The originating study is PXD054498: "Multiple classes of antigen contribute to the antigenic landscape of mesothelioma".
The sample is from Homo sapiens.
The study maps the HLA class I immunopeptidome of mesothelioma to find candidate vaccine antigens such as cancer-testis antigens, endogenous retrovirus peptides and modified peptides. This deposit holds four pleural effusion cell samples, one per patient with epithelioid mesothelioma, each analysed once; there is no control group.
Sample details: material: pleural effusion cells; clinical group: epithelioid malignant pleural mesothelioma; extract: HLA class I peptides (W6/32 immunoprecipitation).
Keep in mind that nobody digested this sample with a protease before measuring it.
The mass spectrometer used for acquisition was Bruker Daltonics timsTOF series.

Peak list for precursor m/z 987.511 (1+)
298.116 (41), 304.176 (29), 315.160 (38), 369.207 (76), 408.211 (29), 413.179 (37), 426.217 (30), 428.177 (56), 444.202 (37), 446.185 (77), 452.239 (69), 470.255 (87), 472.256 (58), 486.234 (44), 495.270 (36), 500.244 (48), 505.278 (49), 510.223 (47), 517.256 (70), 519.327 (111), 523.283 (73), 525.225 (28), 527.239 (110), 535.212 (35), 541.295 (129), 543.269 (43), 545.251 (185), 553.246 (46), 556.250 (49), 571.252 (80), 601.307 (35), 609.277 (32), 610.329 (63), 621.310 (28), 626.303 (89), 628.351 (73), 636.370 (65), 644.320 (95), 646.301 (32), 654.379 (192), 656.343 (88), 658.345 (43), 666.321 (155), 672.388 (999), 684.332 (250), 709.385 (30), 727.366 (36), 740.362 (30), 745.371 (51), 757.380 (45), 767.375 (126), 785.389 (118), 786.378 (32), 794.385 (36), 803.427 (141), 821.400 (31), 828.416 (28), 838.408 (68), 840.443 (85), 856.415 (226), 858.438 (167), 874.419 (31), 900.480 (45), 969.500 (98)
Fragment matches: internal PGTL at 369.207, b4 at 413.179, internal PGTLT at 470.255, internal PGTLTA at 541.295, b6-H2O at 553.246, b6 at 571.252, y7-H2O at 654.379, a7 at 656.343, b7-H2O at 666.321, y7 at 672.388, b7 at 684.332, a8 at 757.380, b8-H2O at 767.375, b8 at 785.389, y8 at 803.427, a9 at 828.416, b9-H2O at 838.408, b9 at 856.415, y9 at 900.480, precursor-H2O at 969.500
Peptide candidates:
1. SPMPGTLTAL [almost certain]
Modified residues: none
Chemical formula: C43H74N10O14S
Theoretical neutral mass: 986.5107 Da
Matched intensity: 55%
Source protein: Cell cycle checkpoint protein RAD1 (RAD1, O60671)
Protein positions: 99-108
Taxon: Homo sapiens
Precursor neutral mass: 986.504 Da
Residues the ladder does not order: G5-T6